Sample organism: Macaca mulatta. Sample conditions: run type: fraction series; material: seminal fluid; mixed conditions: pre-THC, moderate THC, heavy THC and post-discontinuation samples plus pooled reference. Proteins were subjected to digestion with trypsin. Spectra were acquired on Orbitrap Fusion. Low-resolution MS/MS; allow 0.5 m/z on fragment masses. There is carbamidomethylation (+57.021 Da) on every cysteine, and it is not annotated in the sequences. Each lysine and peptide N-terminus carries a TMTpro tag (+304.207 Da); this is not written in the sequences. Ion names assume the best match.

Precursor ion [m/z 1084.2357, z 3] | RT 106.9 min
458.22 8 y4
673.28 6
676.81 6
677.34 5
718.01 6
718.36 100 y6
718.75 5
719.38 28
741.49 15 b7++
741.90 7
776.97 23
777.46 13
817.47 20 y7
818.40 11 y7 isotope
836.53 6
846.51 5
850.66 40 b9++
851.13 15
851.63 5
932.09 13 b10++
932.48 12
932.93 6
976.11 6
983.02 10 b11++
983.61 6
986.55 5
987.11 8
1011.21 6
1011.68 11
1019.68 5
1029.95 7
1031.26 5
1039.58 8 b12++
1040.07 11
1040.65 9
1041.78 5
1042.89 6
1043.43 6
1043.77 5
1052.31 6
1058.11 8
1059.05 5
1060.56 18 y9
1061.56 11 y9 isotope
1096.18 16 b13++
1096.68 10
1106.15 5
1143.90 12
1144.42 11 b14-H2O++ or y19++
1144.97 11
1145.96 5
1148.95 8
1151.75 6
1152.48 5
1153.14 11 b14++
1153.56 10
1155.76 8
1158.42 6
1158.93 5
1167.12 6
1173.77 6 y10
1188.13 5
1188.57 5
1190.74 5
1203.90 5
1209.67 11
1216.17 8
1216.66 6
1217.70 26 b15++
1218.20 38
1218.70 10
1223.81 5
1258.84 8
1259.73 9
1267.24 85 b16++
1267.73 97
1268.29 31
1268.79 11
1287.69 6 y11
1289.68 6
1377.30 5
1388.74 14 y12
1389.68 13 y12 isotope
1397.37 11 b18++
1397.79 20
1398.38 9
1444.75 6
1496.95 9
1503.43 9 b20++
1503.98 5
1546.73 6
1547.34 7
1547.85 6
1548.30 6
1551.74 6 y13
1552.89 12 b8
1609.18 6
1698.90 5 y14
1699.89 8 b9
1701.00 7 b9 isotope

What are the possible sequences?
KEPFELEAFYTNLNEVPYPDAR
Certainty: 99%

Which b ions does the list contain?
b7, b8, b9, b10, b11, b12, b13, b14, b15, b16, b18 and b20.

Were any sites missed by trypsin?
missed=1; after K1.